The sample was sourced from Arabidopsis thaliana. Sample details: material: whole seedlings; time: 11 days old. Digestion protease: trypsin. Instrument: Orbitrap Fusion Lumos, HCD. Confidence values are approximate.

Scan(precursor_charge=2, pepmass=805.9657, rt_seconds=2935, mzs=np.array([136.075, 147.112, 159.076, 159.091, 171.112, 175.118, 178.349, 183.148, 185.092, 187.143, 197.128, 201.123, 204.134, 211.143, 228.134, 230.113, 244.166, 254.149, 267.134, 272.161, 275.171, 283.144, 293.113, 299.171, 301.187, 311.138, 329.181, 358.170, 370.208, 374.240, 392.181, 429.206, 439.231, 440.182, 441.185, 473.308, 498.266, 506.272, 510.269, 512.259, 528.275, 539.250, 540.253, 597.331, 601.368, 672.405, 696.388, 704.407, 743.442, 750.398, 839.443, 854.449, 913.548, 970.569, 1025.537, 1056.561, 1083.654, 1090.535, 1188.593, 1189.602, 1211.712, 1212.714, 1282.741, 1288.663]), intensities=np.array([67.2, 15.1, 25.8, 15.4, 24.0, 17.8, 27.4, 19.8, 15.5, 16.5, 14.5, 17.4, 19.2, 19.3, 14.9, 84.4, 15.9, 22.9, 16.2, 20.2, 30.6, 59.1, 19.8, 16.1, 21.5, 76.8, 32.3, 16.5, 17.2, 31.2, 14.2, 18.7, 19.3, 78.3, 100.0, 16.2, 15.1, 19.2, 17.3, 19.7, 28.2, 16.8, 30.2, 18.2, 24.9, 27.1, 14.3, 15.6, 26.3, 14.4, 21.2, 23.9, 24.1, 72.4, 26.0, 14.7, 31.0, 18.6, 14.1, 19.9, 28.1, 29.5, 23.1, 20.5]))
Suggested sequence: SAAVAGALGGLAAGAVVAGK 99%
Chemical formula: C70H123N21O22
Monoisotopic mass: 1609.9152 Da
Precursor mass error: +1.0 ppm
Intensity explained: 38%
Measured neutral mass: 1609.917 Da
Peak labels: 147.112: y1; 159.076: b2; 204.134: y2; 228.134: internal-VAG; 230.113: b3; 275.171: y3; 299.171: internal-AVAG; 301.187: a4; 329.181: b4; 374.240: y4; 439.231: b6-H2O; 473.308: y5; 510.269: b7-H2O; 528.275: b7; 601.368: y7; 672.405: y8; 743.442: y9; 913.548: y11; 970.569: y12; 1083.654: y13; 1211.712: y15; 1212.714: y15 13C; 1282.741: y16